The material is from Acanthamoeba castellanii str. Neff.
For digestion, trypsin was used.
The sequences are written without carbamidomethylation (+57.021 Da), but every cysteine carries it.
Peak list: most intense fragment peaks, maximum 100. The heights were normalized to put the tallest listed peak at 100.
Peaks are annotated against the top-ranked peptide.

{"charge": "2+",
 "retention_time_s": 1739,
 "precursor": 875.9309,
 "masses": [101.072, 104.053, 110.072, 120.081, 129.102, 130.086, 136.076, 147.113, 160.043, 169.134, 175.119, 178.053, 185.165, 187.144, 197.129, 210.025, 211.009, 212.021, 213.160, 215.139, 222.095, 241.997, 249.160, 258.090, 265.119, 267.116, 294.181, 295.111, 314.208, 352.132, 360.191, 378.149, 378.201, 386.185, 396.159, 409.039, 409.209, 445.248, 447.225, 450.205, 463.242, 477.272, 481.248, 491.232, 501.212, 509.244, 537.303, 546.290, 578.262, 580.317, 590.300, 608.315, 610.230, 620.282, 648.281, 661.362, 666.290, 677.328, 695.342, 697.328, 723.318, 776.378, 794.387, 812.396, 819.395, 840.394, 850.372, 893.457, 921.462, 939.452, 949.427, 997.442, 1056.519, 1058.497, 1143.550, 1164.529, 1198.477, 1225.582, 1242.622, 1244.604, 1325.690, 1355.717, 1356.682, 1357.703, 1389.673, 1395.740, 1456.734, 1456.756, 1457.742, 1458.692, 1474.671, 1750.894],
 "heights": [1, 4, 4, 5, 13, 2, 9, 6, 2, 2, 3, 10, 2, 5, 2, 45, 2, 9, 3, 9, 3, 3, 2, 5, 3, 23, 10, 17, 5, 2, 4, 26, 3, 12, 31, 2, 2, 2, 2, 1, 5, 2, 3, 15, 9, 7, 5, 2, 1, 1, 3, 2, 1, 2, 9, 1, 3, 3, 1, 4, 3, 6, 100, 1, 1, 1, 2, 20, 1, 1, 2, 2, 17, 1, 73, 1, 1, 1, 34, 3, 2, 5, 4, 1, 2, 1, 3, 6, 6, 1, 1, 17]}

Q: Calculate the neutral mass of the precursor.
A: With 1.00728 as the proton mass, (m/z − 1.00728) × 2 = 1749.847 Da.

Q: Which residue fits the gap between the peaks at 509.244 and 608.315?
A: Difference 99.071, in line with valine (V) (residue mass 99.068).

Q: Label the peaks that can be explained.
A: y1 +K (147.113); y2 +F (294.181); y3 +D (409.209); y4 +K (537.303); y5 +C (697.328); y6 +P (794.387); y7 +V (893.457); y8 +Y (1056.519); y9 +S (1143.550); y10 +V (1242.622); y12 +TL (1456.756); b2 +MY (295.111); b3 +T (396.159); b4 +L (509.244); b5 +V (608.315); b6 +S (695.342); y1-H2O (129.102); y1-NH3 (130.086); y6-H2O (776.378); y10-NH3 (1225.582); b3-H2O (378.149); b4-H2O (491.232); b5-H2O (590.300); b6-H2O (677.328); b7-H2O (840.394); a2 (267.116); a4 (481.248); a5 (580.317); int(VP-CO) (169.134); int(LV-CO) (185.165); int(TL-CO) (187.144); int(VP) (197.129); int(LV) (213.160); int(TL) (215.139); int(PC) (258.090); int(YT) (265.119); int(TLV) (314.208); int(YVP) (360.191); int(YTL) (378.201); int(PCK) (386.185); int(SYVP) (447.225); int(YTLV) (477.272); int(PCKD) (501.212); int(PCKDF) (648.281); imm. M (104.053); imm. F (120.081); imm. Y (136.076)

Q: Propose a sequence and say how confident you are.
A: MYTLVSYVPCKDFK [confident, 99%]